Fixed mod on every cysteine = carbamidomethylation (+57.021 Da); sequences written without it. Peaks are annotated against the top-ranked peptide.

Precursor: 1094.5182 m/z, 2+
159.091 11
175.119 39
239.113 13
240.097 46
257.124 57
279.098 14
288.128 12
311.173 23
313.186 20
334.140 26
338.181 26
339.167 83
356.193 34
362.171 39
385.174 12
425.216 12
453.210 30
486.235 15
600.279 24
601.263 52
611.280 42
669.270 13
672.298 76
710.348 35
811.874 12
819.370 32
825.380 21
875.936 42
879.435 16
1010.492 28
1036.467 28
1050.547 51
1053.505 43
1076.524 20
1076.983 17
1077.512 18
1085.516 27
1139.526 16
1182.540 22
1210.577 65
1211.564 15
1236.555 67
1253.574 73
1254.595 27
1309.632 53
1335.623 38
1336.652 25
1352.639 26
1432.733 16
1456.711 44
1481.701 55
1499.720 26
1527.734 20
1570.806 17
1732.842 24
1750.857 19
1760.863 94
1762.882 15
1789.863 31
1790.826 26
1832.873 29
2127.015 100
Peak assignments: 175.119: y1, 239.113: b2-H2O, 240.097: b2-NH3, 257.124: b2, 279.098: internal YD, 334.140: internal FDA, 338.181: b3-H2O, 339.167: b3-NH3, 356.193: b3, 362.171: internal VFD, 453.210: y3, 486.235: b4-NH3, 600.279: b5-H2O, 601.263: b5-NH3, 611.280: y5, 672.298: b6-NH3, 710.348: y6, 819.370: b7-NH3, 825.380: y7, 1036.467: y9-NH3, 1053.505: y9, 1085.516: precursor-H2O^2, 1182.540: y10, 1236.555: y11-NH3, 1253.574: y11, 1335.623: y12-NH3, 1352.639: y12, 1481.701: y13-H2O, 1499.720: y13, 1832.873: y16
Plausible peptides:
* QQVFDAFVAEGK(carb)DVSAYDR | 90%
PTMs: carbamylation on K12; Chemical formula: C96H142N26O33; Protein: Isocitrate lyase (PA2634, Q9I0K4); Position in protein: 393-411; Residues whose order the peaks leave open: F4-A6, G11-K12, S15-A16, Y17-D18

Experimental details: The sample material stems from Pseudomonas aeruginosa BWHPSA046. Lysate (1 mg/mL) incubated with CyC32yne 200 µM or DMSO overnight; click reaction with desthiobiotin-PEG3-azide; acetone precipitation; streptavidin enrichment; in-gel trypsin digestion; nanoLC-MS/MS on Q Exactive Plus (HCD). Proteolysis: trypsin. Analysis was carried out on Q Exactive Plus. These are deconvoluted peaks, so an ion of higher charge, the precursor included, can appear at its 1+ m/z.